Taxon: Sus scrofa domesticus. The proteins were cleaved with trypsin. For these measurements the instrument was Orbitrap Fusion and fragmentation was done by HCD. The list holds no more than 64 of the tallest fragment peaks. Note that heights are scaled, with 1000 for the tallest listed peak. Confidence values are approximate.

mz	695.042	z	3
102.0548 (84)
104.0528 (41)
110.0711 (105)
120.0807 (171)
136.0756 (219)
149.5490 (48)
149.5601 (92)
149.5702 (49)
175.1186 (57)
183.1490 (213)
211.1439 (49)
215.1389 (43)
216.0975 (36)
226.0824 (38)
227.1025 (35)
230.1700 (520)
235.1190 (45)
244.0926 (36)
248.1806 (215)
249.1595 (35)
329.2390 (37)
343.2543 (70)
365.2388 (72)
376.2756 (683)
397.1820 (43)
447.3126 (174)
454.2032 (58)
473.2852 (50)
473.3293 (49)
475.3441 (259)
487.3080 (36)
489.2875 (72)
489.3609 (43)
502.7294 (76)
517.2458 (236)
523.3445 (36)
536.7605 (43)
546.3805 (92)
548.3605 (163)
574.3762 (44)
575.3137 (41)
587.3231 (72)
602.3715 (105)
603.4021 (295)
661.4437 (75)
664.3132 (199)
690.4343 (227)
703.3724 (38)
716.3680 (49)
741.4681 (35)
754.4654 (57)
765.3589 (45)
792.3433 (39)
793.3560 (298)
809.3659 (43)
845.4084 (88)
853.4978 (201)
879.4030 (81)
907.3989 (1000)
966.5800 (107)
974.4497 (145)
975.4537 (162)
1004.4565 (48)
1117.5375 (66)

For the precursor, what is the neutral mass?
That works out to 2082.104 Da: (m/z − 1.00728) × 3.

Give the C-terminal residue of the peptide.
K, that is, lysine.

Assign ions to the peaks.
imm E = 102.0548 | imm F = 120.0807 | imm Y = 136.0756 | internal PI-CO = 183.1490 | internal PI = 211.1439 | internal SGA = 216.0975 | internal EN-H2O = 226.0824 | tag ion = 230.1700 | internal EN = 244.0926 | y1+ = 376.2756 | y2+ = 475.3441 | b3+ = 517.2458 | y3+ = 546.3805 | y4+ = 603.4021 | b4+ = 664.3132 | y5+ = 690.4343 | a5+ = 765.3589 | b5+ = 793.3560 | y6+ = 853.4978 | a6+ = 879.4030 | b6+ = 907.3989 | y7+ = 966.5800 | b7+ = 1004.4565 | b8+ = 1117.5375

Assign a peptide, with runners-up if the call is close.
[TMT6plex]-DGDFENPILYSGAVK[TMT6plex] [99%]
Apparently also in the isolation window: [TMT6plex]-LEDEEEMNAELTAK[TMT6plex], charge 3, m/z 694.02; its peaks: y2+ = 447.3126 | y3+ = 548.3605 | b3+ = 587.3231 | y4+ = 661.4437 | b4+ = 716.3680 | b5+ = 845.4084 | b6+ = 974.4497